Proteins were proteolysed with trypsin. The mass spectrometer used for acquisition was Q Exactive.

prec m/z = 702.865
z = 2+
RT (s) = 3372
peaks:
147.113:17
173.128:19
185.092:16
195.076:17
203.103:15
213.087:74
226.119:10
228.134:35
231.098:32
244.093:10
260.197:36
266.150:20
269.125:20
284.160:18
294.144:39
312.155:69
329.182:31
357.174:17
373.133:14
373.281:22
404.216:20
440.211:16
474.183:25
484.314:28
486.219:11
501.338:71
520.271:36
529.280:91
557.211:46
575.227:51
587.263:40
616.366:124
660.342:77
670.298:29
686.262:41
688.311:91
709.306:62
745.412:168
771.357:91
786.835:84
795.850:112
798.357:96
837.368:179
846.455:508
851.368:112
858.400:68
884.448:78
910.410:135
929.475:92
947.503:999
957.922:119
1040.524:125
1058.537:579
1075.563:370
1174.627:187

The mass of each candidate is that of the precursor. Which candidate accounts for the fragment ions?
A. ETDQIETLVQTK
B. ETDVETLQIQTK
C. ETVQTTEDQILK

C, i.e. ETVQTTEDQILK.

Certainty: 99%
Fragment matches:
mz,ion
147.113,y1
203.103,a2
213.087,b2-H2O
228.134,VQ internal
231.098,b2
244.093,DQ internal
260.197,y2
312.155,b3-H2O
329.182,TVQ internal
357.174,DQI internal
373.133,EDQ internal
373.281,y3
440.211,b4-H2O
474.183,TEDQ internal
484.314,y4-NH3
486.219,EDQI internal
501.338,y4
529.280,y9-H2O²⁺
616.366,y5
745.412,y6
771.357,b7-H2O
846.455,y7
947.503,y8
1058.537,y9-NH3
1075.563,y9
1174.627,y10